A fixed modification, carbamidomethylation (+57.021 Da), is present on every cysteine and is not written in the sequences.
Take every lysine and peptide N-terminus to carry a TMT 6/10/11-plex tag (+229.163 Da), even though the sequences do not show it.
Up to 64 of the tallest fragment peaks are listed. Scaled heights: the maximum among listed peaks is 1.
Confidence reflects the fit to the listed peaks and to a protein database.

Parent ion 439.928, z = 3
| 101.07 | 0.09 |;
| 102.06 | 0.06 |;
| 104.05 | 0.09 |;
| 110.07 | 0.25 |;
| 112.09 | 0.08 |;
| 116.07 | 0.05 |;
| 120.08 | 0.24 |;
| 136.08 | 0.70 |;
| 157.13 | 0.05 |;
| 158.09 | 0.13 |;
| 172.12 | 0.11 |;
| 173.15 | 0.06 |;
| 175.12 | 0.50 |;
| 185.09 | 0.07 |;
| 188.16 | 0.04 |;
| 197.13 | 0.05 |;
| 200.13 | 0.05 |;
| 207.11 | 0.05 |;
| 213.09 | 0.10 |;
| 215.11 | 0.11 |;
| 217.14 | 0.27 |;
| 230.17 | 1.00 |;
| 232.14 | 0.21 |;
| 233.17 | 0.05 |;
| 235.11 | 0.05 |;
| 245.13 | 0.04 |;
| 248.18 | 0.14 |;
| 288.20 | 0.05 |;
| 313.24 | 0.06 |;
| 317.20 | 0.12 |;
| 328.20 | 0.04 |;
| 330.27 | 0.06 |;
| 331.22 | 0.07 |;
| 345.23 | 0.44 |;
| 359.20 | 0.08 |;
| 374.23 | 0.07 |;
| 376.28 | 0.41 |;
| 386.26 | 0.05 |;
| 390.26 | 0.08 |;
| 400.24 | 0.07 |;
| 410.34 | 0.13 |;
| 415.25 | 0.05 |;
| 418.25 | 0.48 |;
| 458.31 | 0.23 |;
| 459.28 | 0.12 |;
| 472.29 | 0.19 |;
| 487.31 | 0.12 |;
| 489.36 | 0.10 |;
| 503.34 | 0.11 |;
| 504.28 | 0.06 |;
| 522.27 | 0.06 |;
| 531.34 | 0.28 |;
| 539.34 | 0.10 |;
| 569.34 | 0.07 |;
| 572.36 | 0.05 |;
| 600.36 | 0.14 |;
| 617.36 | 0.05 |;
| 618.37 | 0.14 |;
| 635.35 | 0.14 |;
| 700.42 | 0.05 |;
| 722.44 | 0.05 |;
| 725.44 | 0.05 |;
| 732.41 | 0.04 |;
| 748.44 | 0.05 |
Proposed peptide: STLSNQLLGR
Confidence in the match: confident
Chemical formula: C53[13C]4H101N16[15N]O18
Calculated mass: 1316.7615 Da
Matched intensity: 48%
Bonds covered: 9 of 9
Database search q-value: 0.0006
Protein match: GTPase Era, mitochondrial (ERAL1, O75616)
Position in protein: 127-136
Protein's organism: Homo sapiens
Precursor neutral mass: 1316.762 Da
Order not fixed by the main ion series: none
Labelled peaks: 101.07 -> Imm-Q, 112.09 -> Imm-R-NH3, 158.09 -> y1-NH3, 175.12 -> y1, 215.11 -> y2-NH3, 230.17 -> cleaved tag, 232.14 -> y2, 317.20 -> b1, 328.20 -> y3-NH3, 345.23 -> y3, 390.26 -> a2, 400.24 -> b2-H2O, 418.25 -> b2, 458.31 -> y4, 503.34 -> a3, 531.34 -> b3, 569.34 -> y5-NH3, 600.36 -> b4-H2O, 618.37 -> b4, 700.42 -> y6, 732.41 -> b5

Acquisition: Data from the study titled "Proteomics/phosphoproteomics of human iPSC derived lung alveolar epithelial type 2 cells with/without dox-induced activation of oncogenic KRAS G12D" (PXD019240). Source organism: Homo sapiens. Sample details: strain: iPSC line with NKX2-1 GFP and SFTPC tdTomato reporters; material: iPSC-derived alveolar epithelial type 2 cells; genotype: doxycycline-inducible KRAS G12D in AAVS1; extract: whole proteome; tmt mix: doxycycline vs vehicle. Proteolysis: trypsin. Note that the instrument was Q Exactive HF-X. Where isotope peaks gave a fragment's charge, it was converted to its singly charged m/z.